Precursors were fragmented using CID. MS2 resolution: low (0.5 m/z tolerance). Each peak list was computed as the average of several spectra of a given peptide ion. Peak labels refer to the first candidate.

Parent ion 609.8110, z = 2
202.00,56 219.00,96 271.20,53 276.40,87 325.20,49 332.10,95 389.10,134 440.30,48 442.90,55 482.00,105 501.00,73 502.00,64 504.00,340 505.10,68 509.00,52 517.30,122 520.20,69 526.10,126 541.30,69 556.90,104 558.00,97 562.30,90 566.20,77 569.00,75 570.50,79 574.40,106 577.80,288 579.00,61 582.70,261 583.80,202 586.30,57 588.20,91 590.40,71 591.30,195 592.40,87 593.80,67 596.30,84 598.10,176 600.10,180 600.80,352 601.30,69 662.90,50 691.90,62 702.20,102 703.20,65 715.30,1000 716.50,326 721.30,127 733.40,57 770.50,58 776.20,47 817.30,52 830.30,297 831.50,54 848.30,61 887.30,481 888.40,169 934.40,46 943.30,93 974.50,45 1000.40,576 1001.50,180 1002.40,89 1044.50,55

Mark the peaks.
517.30 = y5, 715.30 = y7 +PT, 887.30 = y9 +GD, 1000.40 = y10 +I, 574.40 = y11 2+ +M[Oxidation], 219.00 = b2 +AM[Oxidation], 332.10 = b3 +I, 504.00 = b5 +GD, 702.20 = b7 +PT, 943.30 = b10 +GAL, 1044.50 = b11 +T, 389.10 = b4 or y3, 830.30 = y8 or b9, 600.80 = parent-H2O 2+, 505.10 = b5 13C, 888.40 = y9 13C, 1001.50 = y10 13C

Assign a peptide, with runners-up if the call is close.
AM[Oxidation]IGDPTGALTR, probability 0.99

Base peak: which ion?
mz=715.30; ion=y7; description=the last 7 residues (PTGALTR), charge 1+